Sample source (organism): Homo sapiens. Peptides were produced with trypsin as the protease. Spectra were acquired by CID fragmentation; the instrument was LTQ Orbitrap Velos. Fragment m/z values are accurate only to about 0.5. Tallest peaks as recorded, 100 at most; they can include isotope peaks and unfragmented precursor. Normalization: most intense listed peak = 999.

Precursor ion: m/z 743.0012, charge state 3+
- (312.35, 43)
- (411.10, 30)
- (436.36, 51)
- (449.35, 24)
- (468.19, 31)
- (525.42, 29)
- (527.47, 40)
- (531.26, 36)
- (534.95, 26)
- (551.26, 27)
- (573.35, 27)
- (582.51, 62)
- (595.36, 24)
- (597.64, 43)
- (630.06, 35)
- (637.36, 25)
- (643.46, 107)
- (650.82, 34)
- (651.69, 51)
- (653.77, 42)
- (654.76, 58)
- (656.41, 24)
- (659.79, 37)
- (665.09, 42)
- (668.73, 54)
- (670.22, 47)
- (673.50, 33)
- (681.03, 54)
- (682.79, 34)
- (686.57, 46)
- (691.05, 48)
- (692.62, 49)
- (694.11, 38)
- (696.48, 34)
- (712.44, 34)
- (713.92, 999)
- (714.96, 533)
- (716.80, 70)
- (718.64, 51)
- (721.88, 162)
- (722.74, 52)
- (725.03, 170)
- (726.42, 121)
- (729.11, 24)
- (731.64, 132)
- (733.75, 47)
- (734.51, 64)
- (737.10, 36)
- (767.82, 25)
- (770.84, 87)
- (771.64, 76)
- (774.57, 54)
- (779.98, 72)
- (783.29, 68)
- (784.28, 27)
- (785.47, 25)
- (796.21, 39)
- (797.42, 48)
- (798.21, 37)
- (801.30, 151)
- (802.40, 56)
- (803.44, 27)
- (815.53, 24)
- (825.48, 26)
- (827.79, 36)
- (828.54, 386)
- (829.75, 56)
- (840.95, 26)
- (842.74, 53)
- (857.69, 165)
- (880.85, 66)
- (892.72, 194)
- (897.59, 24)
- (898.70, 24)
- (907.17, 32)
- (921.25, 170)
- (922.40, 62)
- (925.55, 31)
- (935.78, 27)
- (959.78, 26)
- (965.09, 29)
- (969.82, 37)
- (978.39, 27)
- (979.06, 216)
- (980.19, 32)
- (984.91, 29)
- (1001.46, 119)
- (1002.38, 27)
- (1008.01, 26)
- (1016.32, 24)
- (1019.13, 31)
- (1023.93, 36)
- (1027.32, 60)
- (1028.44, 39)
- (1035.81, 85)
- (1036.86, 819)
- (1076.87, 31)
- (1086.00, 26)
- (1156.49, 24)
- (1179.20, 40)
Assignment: GVDDGEDIPREM[Oxidation]LM[Oxidation]GIYER, firm, 99%
PTMs: oxidation on M12 and oxidation on M14
Formula: C92H147N25O35S2
Monoisotopic mass: 2225.9933 Da
Intensity explained: 23%
Backbone bonds with an ion: 8 of 18
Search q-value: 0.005
Source protein: IQ motif and SEC7 domain-containing protein 1 (IQSEC1, Q6DN90)
Protein positions: 688-706
Taxon: Homo sapiens
Neutral mass: 2225.982 Da
Annotation: 713.92: y11++ | 892.72: y14++ | 921.25: y15++ | 801.30: b8 | 770.84: y12++ | 1035.81: y17++ | 802.40: b8 isotope | 573.35: b6 | 637.36: y5 | 897.59: y7